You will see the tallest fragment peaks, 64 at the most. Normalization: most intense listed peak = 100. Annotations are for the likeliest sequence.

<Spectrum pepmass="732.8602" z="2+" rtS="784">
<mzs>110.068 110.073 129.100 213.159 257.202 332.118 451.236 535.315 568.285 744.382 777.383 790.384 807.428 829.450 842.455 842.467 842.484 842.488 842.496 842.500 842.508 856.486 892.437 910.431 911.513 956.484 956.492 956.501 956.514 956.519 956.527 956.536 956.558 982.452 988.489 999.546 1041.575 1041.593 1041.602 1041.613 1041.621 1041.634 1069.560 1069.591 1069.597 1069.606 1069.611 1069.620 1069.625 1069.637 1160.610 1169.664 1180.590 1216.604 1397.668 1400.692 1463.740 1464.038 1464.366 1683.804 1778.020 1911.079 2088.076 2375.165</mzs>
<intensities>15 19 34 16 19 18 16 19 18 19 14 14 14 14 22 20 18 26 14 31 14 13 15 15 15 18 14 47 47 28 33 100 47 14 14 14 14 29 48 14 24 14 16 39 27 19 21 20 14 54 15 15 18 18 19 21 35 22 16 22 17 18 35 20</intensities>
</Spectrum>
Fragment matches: b2+ (213.159), b8+ (842.467), b9+ (956.514), a10+ (1041.602), b10+ (1069.597)
What it could be:
* IVLRGSTDNLM(+15.99)DD, probability 90%
Modifications: oxidation on M11; Calculated monoisotopic mass: 1463.6926 Da; Bond coverage: 4 of 12; Source protein: T-complex protein 1 subunit theta (CCT8, P50990)

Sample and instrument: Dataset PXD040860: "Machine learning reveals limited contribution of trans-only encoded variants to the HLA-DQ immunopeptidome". Species: Homo sapiens. The sample: run type: fraction series; strain: IHW09063; material: HLA-homozygous B lymphoblastoid cells; medium: RPMI with 15% fetal bovine serum and sodium pyruvate; extract: HLA-DQ-bound peptides (SPVL3 antibody affinity eluate); fraction: RP-HPLC fraction 20. The peptides were analyzed without enzymatic digestion. Mass spectrometer used: TripleTOF 5600.